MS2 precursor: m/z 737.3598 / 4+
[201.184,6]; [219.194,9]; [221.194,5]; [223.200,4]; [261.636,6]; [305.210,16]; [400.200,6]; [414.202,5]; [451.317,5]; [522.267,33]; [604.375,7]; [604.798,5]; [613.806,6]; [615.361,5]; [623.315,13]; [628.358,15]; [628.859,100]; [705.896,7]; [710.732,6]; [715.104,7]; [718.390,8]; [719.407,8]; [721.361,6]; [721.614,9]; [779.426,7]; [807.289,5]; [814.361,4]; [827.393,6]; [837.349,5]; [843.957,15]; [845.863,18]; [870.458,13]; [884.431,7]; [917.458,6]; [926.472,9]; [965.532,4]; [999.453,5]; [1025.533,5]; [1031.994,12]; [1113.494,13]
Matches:
1. (+304.21)-GNGGSFK(+304.21)PGFQ(+0.98)M(+15.99)GGDFNTPSYR, strong
Modified residues: an iTRAQ 8-plex tag on the N-terminus, an iTRAQ 8-plex tag on K7, deamidation on Q11 and oxidation on M12
Formula: C116[13C]14H192N34[15N]2O40S
Calculated mass: 2945.4228 Da
Mass error: -4.3 ppm
Matched intensity: 65%
Bonds covered: 9 of 21
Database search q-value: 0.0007
Annotation: 522.267 y4 | 261.636 y4^2 | 623.315 y5 | 884.431 y7 | 999.453 y8 | 1113.494 y10 | 845.863 y15^2 | 628.859 b7^2 | 705.896 b9^2 | 779.426 b10^2 | 843.957 b11^2 | 917.458 b12^2 | 1031.994 b15^2 | 837.349 y15-17^2 | 721.361 prec-64^4 | 305.210 whole tag | 721.614 prec-64^4 13C

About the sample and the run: In terms of species, the sample is from Phaeodactylum tricornutum. enzyme=trypsin. Mass spectrometer: LTQ Orbitrap Velos.